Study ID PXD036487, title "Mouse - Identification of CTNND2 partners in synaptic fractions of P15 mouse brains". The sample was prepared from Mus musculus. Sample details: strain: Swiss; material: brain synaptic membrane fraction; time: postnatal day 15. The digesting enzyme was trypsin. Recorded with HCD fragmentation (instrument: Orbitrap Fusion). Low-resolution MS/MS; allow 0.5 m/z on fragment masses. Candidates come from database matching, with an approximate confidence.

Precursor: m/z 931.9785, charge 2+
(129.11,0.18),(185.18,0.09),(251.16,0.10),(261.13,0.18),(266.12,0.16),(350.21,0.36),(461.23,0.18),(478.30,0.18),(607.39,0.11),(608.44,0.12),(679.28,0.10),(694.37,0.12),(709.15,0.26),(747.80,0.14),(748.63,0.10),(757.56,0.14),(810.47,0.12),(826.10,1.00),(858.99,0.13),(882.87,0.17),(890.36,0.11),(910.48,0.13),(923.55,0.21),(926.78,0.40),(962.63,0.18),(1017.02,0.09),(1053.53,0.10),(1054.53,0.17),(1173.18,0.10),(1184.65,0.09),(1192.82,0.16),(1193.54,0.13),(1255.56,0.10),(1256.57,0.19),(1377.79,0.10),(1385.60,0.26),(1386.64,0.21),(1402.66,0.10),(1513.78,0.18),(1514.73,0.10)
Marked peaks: y14^2+ at 826.10 | b3 at 350.21 | y12 at 1385.60 | y12 iso1 at 1386.64 | y11 at 1256.57 | y13 at 1513.78 | y1-18 at 129.11 | y4 or b4-17 at 461.23 | b4 at 478.30 | y2 at 261.13 | y9 at 1054.53 | y13^2+ at 757.56 | b15^2+ at 858.99 | y7 at 810.47 | b6 at 694.37 | y5 at 608.44 | b5 at 607.39 | b12 at 1402.66 | y6 at 679.28 | b11 at 1255.56 | y13 iso1 at 1514.73 | b9 at 1053.53 | b10 at 1184.65 | a2 at 185.18
Putative peptide: VIHKESDMIMAFSINK (prob. 99%)
Error: -0.3 ppm
Bond coverage: 12 of 15
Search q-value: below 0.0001
Source protein: DmX-like protein 2 (Dmxl2, Q8BPN8)
Location: 2651-2666